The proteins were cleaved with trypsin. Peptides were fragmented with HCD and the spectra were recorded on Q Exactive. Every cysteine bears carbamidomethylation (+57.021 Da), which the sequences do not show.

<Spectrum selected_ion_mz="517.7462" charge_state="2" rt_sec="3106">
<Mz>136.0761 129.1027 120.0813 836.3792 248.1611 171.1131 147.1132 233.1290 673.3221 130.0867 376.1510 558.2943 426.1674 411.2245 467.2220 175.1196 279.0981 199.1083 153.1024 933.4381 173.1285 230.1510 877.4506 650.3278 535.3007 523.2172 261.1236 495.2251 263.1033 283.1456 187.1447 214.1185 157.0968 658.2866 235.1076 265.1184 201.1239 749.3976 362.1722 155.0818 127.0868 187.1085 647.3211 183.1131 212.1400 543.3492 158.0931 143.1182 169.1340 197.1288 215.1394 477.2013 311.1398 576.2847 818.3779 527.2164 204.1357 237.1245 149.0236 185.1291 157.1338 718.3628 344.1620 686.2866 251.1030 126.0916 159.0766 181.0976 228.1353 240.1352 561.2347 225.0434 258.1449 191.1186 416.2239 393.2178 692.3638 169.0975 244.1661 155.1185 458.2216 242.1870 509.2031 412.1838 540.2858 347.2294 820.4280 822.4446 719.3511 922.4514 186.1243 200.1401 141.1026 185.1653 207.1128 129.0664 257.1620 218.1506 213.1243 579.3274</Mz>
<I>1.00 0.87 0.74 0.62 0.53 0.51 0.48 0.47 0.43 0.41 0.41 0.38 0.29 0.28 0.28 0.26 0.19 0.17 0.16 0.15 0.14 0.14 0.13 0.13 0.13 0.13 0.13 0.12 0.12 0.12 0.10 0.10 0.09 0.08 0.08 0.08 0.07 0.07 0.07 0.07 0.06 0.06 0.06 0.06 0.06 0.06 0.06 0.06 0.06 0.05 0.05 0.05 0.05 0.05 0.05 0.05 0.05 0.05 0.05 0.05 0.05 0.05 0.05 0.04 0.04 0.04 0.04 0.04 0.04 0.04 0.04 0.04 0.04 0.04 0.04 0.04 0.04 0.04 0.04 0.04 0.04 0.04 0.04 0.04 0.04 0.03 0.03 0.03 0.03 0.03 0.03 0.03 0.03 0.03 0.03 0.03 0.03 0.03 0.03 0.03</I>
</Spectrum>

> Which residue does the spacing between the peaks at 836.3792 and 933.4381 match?
It works out to 97.0589, which fits proline (P) (residue mass 97.0528).

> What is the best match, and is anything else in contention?
1. TPYDFYTK (prob. 99%)

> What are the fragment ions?
120.0813 [imm. F], 129.1027 [y(1)-18], 130.0867 [y(1)-17], 136.0761 [imm. Y], 147.1132 [y(1)], 171.1131 [a(2)], 181.0976 [b(2)-18], 199.1083 [b(2)], 230.1510 [y(2)-18], 233.1290 [internal-PY-28], 235.1076 [internal-DF-28], 237.1245 [internal-YT-28], 248.1611 [y(2)], 251.1030 [internal-YD-28], 261.1236 [internal-PY], 263.1033 [internal-DF], 265.1184 [internal-YT], 279.0981 [internal-YD], 283.1456 [internal-FY-28], 311.1398 [internal-FY], 344.1620 [b(3)-18], 362.1722 [b(3)], 376.1510 [internal-PYD], 393.2178 [y(3)-18], 411.2245 [y(3)], 426.1674 [internal-YDF], 458.2216 [y(7)-18^2+], 467.2220 [y(7)^2+], 477.2013 [b(4)], 523.2172 [internal-PYDF], 527.2164 [internal-DFYT], 540.2858 [y(4)-18], 558.2943 [y(4)], 673.3221 [y(5)], 686.2866 [internal-PYDFY], 818.3779 [y(6)-18], 836.3792 [y(6)], 933.4381 [y(7)]

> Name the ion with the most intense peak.
What appears at m/z 136.0761 is imm. Y, namely the immonium ion of tyrosine.

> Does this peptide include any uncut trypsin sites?
Count: 0.

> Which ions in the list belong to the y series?
y1, y2, y3, y4, y5, y6 and y7.